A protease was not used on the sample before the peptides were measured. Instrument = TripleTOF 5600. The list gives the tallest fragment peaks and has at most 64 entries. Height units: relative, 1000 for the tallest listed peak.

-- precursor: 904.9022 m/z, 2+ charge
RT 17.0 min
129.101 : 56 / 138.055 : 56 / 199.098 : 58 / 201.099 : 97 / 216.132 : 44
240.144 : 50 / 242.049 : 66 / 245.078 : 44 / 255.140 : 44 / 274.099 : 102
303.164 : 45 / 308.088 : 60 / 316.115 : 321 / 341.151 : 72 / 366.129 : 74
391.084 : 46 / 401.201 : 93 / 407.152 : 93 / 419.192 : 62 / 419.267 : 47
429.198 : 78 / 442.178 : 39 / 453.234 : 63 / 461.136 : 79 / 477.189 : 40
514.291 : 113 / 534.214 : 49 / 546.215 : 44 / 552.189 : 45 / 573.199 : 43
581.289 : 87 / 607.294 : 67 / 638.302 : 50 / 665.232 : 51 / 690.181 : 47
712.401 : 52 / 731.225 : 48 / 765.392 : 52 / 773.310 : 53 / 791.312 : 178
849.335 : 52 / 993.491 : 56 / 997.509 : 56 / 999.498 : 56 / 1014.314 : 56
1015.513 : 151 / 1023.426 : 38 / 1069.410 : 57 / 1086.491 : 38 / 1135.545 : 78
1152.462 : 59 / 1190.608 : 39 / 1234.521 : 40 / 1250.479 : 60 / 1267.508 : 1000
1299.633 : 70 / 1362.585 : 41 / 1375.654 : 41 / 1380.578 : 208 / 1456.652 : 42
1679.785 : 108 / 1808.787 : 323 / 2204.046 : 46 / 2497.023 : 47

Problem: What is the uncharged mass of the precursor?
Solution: A neutral mass of 1807.790 Da follows from (m/z − 1.00728) × 2.

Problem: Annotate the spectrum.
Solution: 419.192 (y3 +RED) | 534.214 (y4 +D) | 791.312 (y6 +QE) | 1069.410 (y8 +YD) | 1267.508 (y10 +PT) | 1380.578 (y11 +L) | 316.115 (b3 +AED) | 429.198 (b4 +I) | 245.078 (y2-H2O) | 773.310 (y6-H2O) | 1152.462 (y9-H2O) | 1250.479 (y10-NH3) | 1362.585 (y11-H2O) | 401.201 (a4) | 1808.787 (precursor)

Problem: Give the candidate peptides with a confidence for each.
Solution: AEDILPTYDQEDRED
Match probability: 99%

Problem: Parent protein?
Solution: Apolipoprotein L6 (APOL6, Q9BWW8), residues 142 to 156.

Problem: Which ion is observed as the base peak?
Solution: m/z 1267.508 represents y10, namely the last 10 residues (PTYDQEDRED), charge 1+.

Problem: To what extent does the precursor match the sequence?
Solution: With a calculated m/z of 904.8947, the error comes to +8.3 ppm.

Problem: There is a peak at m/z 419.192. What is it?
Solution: You are looking at y3 at m/z 419.192, which corresponds to the last 3 residues (RED), charge 1+.